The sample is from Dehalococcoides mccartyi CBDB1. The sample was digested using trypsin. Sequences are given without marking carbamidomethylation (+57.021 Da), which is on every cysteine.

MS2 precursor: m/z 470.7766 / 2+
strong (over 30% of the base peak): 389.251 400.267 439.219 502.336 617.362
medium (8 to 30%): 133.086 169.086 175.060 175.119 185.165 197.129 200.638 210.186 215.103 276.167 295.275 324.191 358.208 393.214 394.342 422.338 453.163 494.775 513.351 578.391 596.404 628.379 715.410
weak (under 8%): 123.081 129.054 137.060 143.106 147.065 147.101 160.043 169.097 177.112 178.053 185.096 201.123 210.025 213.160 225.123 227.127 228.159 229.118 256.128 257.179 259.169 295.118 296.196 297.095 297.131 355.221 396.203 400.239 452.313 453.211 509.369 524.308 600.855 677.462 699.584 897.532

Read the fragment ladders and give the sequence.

Converting the precursor at m/z 470.7766 (2+) to neutral mass gives 939.539 Da.

y series, C-terminal residue first, counted from water plus a proton (19.018):
y1 175.119: +156.101 = R
y2 276.167: +101.048 = T
y3 389.251: +113.084 = L/I
y4 502.336: +113.085 = L/I
y5 617.362: +115.026 = D
The whole peptide (MH+) lies 323.18 above the last y ion, matching residues left unassigned

The b ladder begins at 1.007 (a proton) and is read from the N-terminus:
b? 225.123: +224.116 = residues left unassigned
b? 324.191: +99.068 = V
b? 439.219: +115.028 = D

Partial sequence: <gap 224.116>VDLLTR. L stands for leucine or isoleucine, which have the same mass.

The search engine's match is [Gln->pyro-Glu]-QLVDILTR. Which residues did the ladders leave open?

- [Gln->pyro-Glu]-QL: calculated 224.116, observed 224.116
The peptide's calculated mass is 939.539 Da.

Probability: 0.99
Fragment matches: {"y5": 617.362, "y3": 389.251, "y4": 502.336, "b4": 439.219, "y2": 276.167, "y1": 175.119, "int. VD": 215.103, "b3": 324.191, "a2": 197.129, "int. LV-CO": 185.165, "a3": 296.196, "int. DI-CO": 201.123, "int. LV": 213.160, "b2": 225.123, "int. DI": 229.118}